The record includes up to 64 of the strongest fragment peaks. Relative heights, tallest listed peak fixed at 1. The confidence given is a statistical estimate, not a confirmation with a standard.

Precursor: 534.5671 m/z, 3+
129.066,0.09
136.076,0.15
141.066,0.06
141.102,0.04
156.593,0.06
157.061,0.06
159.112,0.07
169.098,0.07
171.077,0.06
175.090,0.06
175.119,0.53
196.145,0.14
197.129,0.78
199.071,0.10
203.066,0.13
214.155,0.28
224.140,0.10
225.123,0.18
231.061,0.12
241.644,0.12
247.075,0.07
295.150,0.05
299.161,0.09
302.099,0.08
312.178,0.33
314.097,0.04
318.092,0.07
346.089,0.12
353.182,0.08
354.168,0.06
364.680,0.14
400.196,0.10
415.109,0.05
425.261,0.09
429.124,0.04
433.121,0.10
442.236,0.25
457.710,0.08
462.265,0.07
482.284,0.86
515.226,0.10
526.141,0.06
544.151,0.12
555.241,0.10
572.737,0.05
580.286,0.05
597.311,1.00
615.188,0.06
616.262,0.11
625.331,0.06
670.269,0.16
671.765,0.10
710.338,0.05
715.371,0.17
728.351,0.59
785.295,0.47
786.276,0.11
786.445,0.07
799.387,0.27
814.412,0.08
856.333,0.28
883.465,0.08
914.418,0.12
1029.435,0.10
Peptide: QLESDDDAMDGLHR - 99%
Calculated mass: 1600.6787 Da
Intensity explained: 72%
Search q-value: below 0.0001
Source protein: Phosphate-specific transport system accessory protein PhoU (phoU, Q0RS34)
Observed mass: 1600.679 Da
Matched peaks:
y1+	175.12
y2+	312.18
y2++	156.59
y3+	425.26
y4+	482.28
y4++	241.64
y5+	597.31
y5++	299.16
y6+	728.35
y6++	364.68
y7+	799.39
y7++	400.20
y8+	914.42
y8++	457.71
y9+	1029.44
y9++	515.23
y10++	572.74
y11++	616.26
y2-NH3+	295.15
y5-NH3+	580.29
y6-H2O+	710.34
y12-H2O++	671.77
b2-H2O+	224.14
b2-NH3+	225.12
b3-H2O+	353.18
b3-NH3+	354.17
b5-H2O+	555.24
b6-H2O+	670.27
b7-H2O+	785.30
b7-NH3+	786.28
b8-H2O+	856.33
a2+	214.16
internal-SD	203.07
internal-DD	231.06
internal-MD	247.08
internal-DDA	302.10
internal-SDD	318.09
internal-DDD	346.09
internal-SDDD	433.12

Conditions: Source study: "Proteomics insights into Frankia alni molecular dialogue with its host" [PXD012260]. Sample organism: Frankia alni ACN14a. Recorded for this sample: strain: ACN14a. Digestion enzyme: trypsin. Tandem mass spectra were obtained on Q Exactive.